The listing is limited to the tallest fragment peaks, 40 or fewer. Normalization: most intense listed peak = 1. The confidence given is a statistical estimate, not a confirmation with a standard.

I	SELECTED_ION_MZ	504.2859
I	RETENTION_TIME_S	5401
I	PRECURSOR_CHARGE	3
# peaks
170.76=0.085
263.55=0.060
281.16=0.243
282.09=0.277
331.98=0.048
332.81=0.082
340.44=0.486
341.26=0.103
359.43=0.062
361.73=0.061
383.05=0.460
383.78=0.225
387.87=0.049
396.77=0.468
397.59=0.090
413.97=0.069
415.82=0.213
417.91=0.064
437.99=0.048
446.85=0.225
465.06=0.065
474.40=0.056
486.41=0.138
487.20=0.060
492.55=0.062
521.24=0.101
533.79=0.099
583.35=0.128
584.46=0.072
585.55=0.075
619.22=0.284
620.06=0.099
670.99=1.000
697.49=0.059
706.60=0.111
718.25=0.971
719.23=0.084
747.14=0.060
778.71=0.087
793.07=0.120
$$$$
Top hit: VAGIKNPLVDLDEK
Match confidence: 99%
Calculated monoisotopic mass: 1509.8403 Da; Protein: HMA domain-containing protein (Defa_03180, A0ABQ0E557); Measured neutral mass: 1509.836 Da
Fragment annotation: 619.22 -> y5, 718.25 -> y6, 670.99 -> y12^2, 706.60 -> y13^2, 583.35 -> b6, 340.44 -> b7^2, 446.85 -> b9^2, 697.49 -> y13-H2O^2, 620.06 -> y5+i, 719.23 -> y6+i

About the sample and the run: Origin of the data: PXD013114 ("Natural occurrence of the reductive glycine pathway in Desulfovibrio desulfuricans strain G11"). organism=Desulfovibrio falkowii. Cell pellets sonicated; 10 µg protein on C18 Empore stage-tip, DTT reduction, alkylation, on-tip trypsin digestion; nanoLC (Magic C18AQ) with LTQ-Orbitrap XL, label-free. Recorded for this sample: strain: G11 (DSM 7057); material: cells; medium: heterotrophic (acetate/H2/CO2/sulphate); time: late exponential phase. Enzymatic digestion was performed using trypsin. Fragmentation was carried out by CID. The fragment scans are low resolution (about ±0.5 m/z).